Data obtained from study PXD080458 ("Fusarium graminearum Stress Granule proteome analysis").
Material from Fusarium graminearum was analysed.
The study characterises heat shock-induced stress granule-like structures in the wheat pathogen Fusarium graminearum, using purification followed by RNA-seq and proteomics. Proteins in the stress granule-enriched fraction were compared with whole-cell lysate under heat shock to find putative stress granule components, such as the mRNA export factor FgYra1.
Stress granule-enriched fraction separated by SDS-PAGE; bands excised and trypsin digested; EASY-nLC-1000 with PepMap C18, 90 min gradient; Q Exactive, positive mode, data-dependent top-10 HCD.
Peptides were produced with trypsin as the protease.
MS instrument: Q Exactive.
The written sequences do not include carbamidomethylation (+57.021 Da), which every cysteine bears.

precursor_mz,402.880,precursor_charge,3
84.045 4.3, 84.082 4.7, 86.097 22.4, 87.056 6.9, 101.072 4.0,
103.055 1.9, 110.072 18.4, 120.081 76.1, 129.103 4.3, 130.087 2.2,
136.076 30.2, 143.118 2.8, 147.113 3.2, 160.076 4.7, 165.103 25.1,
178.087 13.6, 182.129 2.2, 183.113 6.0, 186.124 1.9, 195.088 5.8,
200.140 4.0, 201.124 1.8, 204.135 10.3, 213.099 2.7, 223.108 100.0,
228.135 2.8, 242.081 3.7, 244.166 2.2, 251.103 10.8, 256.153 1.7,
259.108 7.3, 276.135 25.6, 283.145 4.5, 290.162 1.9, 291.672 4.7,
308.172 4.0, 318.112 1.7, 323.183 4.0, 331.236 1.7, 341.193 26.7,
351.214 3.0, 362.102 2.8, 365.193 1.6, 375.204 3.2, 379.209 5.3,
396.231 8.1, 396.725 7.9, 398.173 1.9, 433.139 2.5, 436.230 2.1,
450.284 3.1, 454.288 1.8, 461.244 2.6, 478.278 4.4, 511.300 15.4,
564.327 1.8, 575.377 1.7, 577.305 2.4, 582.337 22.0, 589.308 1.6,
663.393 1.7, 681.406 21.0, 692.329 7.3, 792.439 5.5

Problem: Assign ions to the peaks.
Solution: y_1 +K 147.113 | y_2 +G 204.135 | y_3 +H 341.193 | y_5 +GI 511.300 | y_5^2 256.153 | y_6 +A 582.337 | y_6^2 291.672 | y_7 +V 681.406 | b_2 +SY 251.103 | b_3 +F 398.173 | y_1-H2O 129.103 | y_1-NH3 130.087 | y_2-H2O 186.124 | y_3-H2O 323.183 | y_8-NH3 792.439 | y_8-NH3^2 396.725 | a_2 223.108 | internal-HG 195.088 | internal-QV-CO 200.140 | internal-QV 228.135 | internal-FQ 276.135 | internal-GIH 308.172 | internal-GIHG 365.193 | internal-FQV 375.204 | internal-AGIH 379.209 | imm Q-NH3 84.045 | imm K-NH3 84.082 | imm L/I 86.097 | imm Q 101.072 | imm H 110.072 | imm F 120.081 | imm Y 136.076

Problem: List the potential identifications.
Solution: SYFQVAGIHGK
P(correct): 99%
Not ruled out: none in contention

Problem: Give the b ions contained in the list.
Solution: b2 and b3.